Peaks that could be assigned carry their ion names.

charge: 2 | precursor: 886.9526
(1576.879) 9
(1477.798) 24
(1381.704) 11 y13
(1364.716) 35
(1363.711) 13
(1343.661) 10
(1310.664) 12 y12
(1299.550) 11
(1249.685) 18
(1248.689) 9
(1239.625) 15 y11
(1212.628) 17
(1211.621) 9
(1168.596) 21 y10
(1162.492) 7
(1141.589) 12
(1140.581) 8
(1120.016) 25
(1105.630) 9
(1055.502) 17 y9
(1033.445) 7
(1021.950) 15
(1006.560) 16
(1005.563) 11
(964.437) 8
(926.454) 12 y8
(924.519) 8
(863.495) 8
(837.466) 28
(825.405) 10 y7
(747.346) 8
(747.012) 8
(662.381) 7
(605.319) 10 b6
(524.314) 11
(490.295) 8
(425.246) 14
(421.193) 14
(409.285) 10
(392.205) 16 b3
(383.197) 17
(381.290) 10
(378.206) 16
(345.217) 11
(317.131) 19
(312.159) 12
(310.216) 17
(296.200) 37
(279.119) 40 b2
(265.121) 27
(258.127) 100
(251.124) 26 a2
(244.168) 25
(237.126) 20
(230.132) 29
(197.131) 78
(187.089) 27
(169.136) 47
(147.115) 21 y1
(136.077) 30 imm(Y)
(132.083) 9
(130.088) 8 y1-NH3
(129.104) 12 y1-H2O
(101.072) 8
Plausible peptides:
* MFIAAALETGEYELSK: possible, 50%
* MFIAAAIETGEYELSK: possible, 50%
Observed mass: 1771.891 Da
Probable second peptide in the scan: VPVIDGSVTELTATLEK (2+, m/z 886.50): b2 197.131, b3 296.200, b4 409.285, y4 490.295, b5 524.314, y6 662.381, y9 1005.563, y12 1248.689, y13 1363.711

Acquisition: Recorded for this sample: material: bacterial cells; medium: meat simulation medium; time: exponential growth phase. The digesting enzyme was trypsin. Fragmentation was carried out by HCD, with Q Exactive HF-X as the instrument.